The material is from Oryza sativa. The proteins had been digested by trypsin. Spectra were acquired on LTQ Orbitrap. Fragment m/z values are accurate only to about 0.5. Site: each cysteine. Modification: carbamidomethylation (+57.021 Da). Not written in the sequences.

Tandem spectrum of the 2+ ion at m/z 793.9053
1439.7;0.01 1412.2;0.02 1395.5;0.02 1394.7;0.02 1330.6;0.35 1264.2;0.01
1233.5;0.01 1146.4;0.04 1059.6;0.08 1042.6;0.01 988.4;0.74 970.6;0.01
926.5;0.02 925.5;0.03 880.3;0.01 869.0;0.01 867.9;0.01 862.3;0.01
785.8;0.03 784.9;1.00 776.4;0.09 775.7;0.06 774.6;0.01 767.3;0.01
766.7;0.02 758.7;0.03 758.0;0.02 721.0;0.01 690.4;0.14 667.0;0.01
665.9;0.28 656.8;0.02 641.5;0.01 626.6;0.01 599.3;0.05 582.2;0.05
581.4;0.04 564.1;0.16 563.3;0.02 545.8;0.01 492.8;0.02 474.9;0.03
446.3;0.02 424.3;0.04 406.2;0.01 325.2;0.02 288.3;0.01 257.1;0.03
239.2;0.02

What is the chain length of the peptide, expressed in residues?
The peptide has 15 residues.

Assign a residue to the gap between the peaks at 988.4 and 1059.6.
Between the peaks lies a gap of 71.2, matching alanine (A), for which the residue mass is 71.0.

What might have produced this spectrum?
QQPSSAPSNPFSAIR, probability 99%

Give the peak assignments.
- 690.4: y6
- 988.4: y9
- 1059.6: y10
- 1146.4: y11
- 1330.6: y13
- 665.9: y13++
- 257.1: b2
- 599.3: b6
- 239.2: b2-H2O
- 424.3: b4-NH3
- 581.4: b6-H2O
- 582.2: b6-NH3
- 1394.7: b14-H2O
- 784.9: precursor-H2O++

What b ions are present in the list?
b2 and b6.

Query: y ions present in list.
y6, y9, y10, y11 and y13.

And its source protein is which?
Os05g0349500 protein (Os05g0349500, B9FH06), residues 57 to 71.